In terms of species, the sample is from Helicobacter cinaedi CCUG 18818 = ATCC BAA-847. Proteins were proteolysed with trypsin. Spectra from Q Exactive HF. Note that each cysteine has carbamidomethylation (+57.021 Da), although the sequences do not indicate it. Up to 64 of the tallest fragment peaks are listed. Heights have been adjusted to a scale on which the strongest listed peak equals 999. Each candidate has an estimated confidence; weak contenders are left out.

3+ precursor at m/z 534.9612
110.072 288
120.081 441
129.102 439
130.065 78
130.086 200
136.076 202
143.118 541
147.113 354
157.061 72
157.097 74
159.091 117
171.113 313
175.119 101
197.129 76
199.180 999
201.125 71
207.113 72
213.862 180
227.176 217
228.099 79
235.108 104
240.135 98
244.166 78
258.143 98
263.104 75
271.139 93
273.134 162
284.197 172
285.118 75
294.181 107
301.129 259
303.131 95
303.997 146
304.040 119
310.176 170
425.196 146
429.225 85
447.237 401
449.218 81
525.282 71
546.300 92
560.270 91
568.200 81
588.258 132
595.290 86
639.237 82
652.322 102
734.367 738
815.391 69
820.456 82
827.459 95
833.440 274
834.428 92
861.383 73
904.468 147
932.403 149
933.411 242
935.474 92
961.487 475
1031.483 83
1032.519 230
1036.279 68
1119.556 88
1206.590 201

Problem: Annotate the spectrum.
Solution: {"y1 +K": 147.113, "y2 +Y": 310.176, "y3 +H": 447.237, "y4 +V": 546.300, "y6 +GM": 734.367, "y7 +V": 833.440, "y8 +A": 904.468, "y9 +G": 961.487, "y10 +A": 1032.519, "y11 +S": 1119.556, "y12 +S": 1206.590, "b2 +II": 227.176, "b3 +G": 284.197, "y1-H2O": 129.102, "y1-NH3": 130.086, "y3-H2O": 429.225, "y12-NH3(2+)": 595.290, "a2": 199.180, "internal-IG-CO": 143.118, "internal-VG": 157.097, "internal-IG": 171.113, "internal-IS": 201.125, "internal-GIS-H2O": 240.135, "internal-GIS": 258.143, "internal-HY-CO": 273.134, "internal-HY": 301.129, "internal-SSAG": 303.131, "internal-GMVH": 425.196, "imm H": 110.072, "imm Y": 136.076}

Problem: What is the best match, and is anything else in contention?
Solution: IIGISSAGAVGMVHYK - 99%